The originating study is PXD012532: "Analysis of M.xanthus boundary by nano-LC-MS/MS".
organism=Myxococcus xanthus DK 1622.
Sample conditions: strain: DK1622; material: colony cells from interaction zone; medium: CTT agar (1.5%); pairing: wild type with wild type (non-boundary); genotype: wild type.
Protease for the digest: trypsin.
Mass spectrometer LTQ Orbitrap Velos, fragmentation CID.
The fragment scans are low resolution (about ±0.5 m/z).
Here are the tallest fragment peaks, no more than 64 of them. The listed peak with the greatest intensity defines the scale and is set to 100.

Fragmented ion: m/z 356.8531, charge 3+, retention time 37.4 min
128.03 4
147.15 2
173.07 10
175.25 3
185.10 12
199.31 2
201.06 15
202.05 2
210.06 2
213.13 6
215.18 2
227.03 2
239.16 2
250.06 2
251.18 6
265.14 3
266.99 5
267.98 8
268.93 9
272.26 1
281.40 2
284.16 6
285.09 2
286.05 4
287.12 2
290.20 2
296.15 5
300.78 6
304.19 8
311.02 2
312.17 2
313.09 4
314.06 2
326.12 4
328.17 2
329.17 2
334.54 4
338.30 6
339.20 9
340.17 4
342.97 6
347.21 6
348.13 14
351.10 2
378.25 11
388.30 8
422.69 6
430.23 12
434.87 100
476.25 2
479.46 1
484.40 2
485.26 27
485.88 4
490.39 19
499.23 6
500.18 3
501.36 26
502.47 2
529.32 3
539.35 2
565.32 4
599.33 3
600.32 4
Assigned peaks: {"173.07": "a2", "175.25": "y1", "201.06": "b2", "304.19": "y2", "378.25": "y7^2", "434.87": "y8^2", "485.26": "y9^2", "490.39": "y4"}
Sequence: VTLAGHADER
Match confidence: almost certain, 99%
Alternative assignments: n/a
Precursor mass error: +1.4 ppm; Backbone bonds with an ion: 6 of 9; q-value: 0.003; Source protein: OmpA family protein (MXAN_5152, Q1D218); Protein positions: 179-188; Taxon: Myxococcus xanthus; Residues whose order the peaks leave open: A4-H6, A7-D8